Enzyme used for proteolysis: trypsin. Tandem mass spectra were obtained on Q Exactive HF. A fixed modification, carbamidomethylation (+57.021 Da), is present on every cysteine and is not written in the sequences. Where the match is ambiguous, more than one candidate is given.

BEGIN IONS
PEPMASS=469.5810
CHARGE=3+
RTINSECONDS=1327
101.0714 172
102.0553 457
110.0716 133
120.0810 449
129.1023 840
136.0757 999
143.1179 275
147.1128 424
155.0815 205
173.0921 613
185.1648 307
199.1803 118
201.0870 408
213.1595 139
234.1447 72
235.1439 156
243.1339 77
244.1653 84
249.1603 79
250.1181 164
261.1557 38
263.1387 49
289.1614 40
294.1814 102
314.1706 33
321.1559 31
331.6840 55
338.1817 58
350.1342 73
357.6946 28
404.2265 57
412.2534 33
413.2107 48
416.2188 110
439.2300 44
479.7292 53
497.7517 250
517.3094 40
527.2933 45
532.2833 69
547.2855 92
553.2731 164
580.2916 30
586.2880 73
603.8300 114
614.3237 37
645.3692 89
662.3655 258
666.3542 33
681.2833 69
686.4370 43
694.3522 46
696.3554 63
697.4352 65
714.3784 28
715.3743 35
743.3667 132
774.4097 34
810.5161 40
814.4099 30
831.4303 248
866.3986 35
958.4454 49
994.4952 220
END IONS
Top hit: AEIVYGEIDRNK (0.99)
PTMs: none | Error: +0.7 ppm | Explained intensity: 54% | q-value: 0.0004 | Observed mass: 1405.721 Da | Residues whose order the peaks leave open: A1-E2, D9-R10
What each peak is:
ion	m/z
immonium E	102.0553
y1-H2O	129.1023
immonium Y	136.0757
y1	147.1128
a2	173.0921
b2	201.0870
y2	261.1557
b3	314.1706
int. YGE	350.1342
y7++	416.2188
y8++	497.7517
y4	532.2833
y9++	547.2855
y10++	603.8300
y5	645.3692
y6	774.4097
y7-NH3	814.4099
y7	831.4303
y8	994.4952